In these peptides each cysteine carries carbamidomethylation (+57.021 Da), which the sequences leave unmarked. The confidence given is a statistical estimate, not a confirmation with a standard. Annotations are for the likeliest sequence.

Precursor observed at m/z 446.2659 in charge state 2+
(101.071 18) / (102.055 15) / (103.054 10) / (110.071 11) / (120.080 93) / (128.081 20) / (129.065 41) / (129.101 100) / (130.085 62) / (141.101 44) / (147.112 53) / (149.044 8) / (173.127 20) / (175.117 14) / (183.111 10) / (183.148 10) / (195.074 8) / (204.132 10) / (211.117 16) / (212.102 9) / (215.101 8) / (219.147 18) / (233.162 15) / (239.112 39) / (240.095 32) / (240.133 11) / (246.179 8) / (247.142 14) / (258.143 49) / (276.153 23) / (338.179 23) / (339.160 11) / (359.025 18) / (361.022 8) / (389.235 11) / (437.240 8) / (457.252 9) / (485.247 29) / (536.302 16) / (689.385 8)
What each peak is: -
Candidate peptides: not identified
Observed mass: 890.517 Da

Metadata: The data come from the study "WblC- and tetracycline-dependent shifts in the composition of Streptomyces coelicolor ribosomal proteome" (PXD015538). The sample was taken from Streptomyces coelicolor A3(2). Sample conditions: strain: A3(2); material: 70S ribosome fraction; genotype: wild type; treatment: untreated. Protein cleavage by trypsin. Fragmentation by HCD; spectra measured on Q Exactive.